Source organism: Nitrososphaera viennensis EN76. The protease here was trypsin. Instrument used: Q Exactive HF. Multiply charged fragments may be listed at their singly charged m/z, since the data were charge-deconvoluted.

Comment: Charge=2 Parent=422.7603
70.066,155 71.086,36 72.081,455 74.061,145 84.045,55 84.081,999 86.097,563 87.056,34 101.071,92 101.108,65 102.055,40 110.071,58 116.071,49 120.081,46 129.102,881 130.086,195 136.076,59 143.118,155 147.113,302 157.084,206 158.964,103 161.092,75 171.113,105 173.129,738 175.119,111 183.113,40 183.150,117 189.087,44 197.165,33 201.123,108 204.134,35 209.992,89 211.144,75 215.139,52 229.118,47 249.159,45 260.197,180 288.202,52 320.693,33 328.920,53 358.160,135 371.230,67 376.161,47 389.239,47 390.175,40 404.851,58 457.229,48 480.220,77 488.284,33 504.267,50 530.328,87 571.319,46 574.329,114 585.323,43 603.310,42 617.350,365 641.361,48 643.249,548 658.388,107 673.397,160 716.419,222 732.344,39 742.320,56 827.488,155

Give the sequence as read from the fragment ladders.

The precursor at m/z 422.7603, charge 2+, has a neutral mass of 843.506 Da.

Stepping through the y ions from the C-terminus, beginning from water plus a proton (19.018):
y1 147.113: +128.095 = K
y2 260.197: +113.084 = L/I
y3 389.239: +129.042 = E
y4 504.267: +115.028 = D
y5 617.350: +113.083 = L/I
y6 716.419: +99.069 = V
Last y -> MH+ (whole peptide): 128.09 = K

The peptide comes out as KVLDELK, calculated mass 843.507 Da. Caveat: nothing in these steps tells L from I.

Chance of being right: 99%
Assignments:
ion	m/z
imm(K-NH3)	84.08
y1-H2O	129.10
imm(L/I)	86.10
imm(V)	72.08
y5	617.35
y1	147.11
y6	716.42
y1-NH3	130.09
y2	260.20
internal-LDE	358.16
b2-NH3	211.14
y3-H2O	371.23
a1	101.11
imm(E-H2O)	84.05
y4	504.27
internal-VLDE	457.23
y3	389.24
b5	585.32
imm(E)	102.06